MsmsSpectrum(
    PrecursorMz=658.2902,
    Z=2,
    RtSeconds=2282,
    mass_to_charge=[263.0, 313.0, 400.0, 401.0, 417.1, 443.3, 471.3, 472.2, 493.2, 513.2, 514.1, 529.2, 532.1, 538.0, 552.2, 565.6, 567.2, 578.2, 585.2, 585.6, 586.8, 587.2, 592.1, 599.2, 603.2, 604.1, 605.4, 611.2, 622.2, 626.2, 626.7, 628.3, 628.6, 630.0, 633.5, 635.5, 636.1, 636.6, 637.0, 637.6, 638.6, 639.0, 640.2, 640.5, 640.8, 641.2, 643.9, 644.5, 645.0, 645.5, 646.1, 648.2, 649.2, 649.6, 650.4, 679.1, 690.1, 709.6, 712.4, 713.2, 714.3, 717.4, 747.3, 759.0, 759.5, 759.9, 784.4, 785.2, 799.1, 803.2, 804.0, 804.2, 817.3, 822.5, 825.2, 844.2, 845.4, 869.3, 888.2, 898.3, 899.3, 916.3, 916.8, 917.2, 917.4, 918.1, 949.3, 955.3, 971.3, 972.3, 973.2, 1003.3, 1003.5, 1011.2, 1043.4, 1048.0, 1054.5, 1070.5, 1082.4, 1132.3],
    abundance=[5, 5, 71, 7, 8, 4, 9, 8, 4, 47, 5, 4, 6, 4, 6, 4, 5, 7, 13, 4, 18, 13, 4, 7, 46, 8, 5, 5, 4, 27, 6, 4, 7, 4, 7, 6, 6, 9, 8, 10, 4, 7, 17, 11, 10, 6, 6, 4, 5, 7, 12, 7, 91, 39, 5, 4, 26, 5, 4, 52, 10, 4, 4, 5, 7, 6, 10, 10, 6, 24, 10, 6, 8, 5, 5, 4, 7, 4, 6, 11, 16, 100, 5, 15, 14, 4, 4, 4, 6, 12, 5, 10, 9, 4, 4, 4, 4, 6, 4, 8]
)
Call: ALKSAEEM[Oxidation]YEE (80%)
Observed mass: 1314.566 Da
Peak labels: y(7) 916.3, precursor-H2O^2+ 649.2, y(4) 587.2, y(7)-H2O 898.3, y(8) 1003.3, b(5) 471.3, b(7)-NH3 712.4

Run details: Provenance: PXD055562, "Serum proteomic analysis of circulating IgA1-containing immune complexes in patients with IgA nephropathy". Sample from Homo sapiens. Proteins were subjected to digestion with trypsin. Spectra were recorded on LTQ Orbitrap Velos using CID fragmentation. Fragments were measured at unit resolution, so match them within 0.5 m/z.